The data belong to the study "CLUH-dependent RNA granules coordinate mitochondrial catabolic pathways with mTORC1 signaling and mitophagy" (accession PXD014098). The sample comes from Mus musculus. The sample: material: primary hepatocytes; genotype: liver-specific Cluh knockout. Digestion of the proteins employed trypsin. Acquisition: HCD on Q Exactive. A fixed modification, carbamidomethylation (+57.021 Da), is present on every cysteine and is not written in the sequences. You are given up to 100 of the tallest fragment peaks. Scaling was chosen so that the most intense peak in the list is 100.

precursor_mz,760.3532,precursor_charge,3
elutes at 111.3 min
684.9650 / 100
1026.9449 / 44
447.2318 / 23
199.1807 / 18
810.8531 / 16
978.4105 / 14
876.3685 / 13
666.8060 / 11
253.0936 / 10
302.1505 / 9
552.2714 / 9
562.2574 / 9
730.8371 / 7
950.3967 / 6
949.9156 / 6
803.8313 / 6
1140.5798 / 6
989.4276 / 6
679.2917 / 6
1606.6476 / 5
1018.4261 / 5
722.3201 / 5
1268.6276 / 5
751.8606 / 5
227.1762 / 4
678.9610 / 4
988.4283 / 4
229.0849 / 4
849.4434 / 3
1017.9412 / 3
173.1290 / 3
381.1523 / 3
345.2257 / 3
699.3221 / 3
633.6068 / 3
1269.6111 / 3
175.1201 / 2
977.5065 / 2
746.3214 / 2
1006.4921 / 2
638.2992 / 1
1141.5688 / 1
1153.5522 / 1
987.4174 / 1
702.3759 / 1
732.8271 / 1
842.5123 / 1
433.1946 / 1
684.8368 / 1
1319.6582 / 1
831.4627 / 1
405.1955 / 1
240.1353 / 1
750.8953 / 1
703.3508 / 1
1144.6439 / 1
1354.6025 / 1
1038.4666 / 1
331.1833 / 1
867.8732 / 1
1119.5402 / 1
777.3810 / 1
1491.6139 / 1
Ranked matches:
1. IIPGFMCQGGDFTRHN[+0.9840]GTGGR, 99%
Mods: deamidation on N16
Calculated mass: 2278.0372 Da
Intensity explained: 75%
Bond coverage: 13 of 20
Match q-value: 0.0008
Precursor neutral mass: 2278.038 Da
Ions assigned:
y1: 175.1201
a2: 199.1807
b2: 227.1762
int HN[+0.9840]: 253.0936
int PGF: 302.1505
int PGFM: 433.1946
y5: 447.2318
y10^2+: 552.2714
y6: 562.2574
y12^2+: 638.2992
y13^2+: 666.8060
y19^3+: 684.9650
y7: 699.3221
y14-17^2+: 722.3201
y14^2+: 730.8371
y15^2+: 810.8531
y16-17^2+: 867.8732
y16^2+: 876.3685
y17^2+: 949.9156
y18^2+: 978.4105
y19-18^2+: 1017.9412
y19-17^2+: 1018.4261
y19^2+: 1026.9449